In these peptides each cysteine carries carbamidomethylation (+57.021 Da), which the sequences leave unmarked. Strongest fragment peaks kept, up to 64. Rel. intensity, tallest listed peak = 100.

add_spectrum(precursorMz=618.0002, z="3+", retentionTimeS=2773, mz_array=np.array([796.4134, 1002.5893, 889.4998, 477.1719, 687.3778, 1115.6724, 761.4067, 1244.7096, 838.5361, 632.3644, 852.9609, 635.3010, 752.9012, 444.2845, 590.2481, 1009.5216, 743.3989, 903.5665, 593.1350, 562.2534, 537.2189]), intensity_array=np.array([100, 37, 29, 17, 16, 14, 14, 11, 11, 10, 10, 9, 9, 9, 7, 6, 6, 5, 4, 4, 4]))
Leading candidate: FISMEEIIKEGVESLK
Assignment confidence: 0.99
Lower-ranked matches: none in contention
Modifications: none
Explained intensity: 78%
Peak labels: y14++ = 796.4134, y9 = 1002.5893, y8 = 889.4998, y12++ = 687.3778, y10 = 1115.6724, y7 = 761.4067, y11 = 1244.7096, y6 = 632.3644, y15++ = 852.9609, y13++ = 752.9012, y7-H2O = 743.3989

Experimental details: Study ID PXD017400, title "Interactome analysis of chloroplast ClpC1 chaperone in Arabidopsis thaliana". The sample was obtained from Arabidopsis thaliana. Recorded for this sample: material: rosette leaf, StrepTactin affinity eluate. Proteolysis was carried out with trypsin. The data come from Q Exactive.